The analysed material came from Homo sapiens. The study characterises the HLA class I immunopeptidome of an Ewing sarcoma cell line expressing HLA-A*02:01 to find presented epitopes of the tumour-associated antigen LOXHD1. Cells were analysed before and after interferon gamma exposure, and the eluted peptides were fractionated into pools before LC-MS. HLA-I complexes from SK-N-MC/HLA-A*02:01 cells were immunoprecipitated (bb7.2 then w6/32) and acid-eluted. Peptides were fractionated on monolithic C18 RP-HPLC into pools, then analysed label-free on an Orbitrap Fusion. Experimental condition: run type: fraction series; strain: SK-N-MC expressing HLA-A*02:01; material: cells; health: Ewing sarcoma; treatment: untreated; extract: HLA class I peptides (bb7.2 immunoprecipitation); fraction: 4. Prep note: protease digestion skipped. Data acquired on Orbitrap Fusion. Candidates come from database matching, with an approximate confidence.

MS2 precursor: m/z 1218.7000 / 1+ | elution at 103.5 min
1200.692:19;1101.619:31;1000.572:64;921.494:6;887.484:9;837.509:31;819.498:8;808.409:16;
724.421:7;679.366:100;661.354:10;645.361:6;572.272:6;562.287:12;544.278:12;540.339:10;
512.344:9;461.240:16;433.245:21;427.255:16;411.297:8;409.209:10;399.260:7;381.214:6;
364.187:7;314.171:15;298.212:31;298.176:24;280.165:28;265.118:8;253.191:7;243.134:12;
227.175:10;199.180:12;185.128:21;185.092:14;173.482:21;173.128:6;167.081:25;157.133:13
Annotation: 157.133 = a2; 167.081 = int. PS-H2O; 185.092 = int. PS; 185.128 = b2; 199.180 = int. LI-CO; 227.175 = int. LI; 243.134 = int. LE; 265.118 = int. YT; 280.165 = int. PSL-H2O; 298.176 = int. PSL; 298.212 = b3; 364.187 = y3-H2O; 411.297 = b4; 461.240 = int. PSLY; 512.344 = a5; 540.339 = b5; 562.287 = int. PSLYT; 661.354 = y6-H2O; 679.366 = y6; 724.421 = b7; 808.409 = y7; 819.498 = b8-H2O; 837.509 = b8; 921.494 = y8; 1000.572 = b9; 1101.619 = b10; 1200.692 = prec-H2O
ID: ALILEPSLYTV
Confidence in the match: very strong, 99%
Error: +1.6 ppm
Intensity explained: 80%
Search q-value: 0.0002
Protein: Coatomer subunit zeta-1 (COPZ1, P61923)
Residues: 3-13
Organism: Homo sapiens
Residues the ladder does not order: A1-L2, P6-S7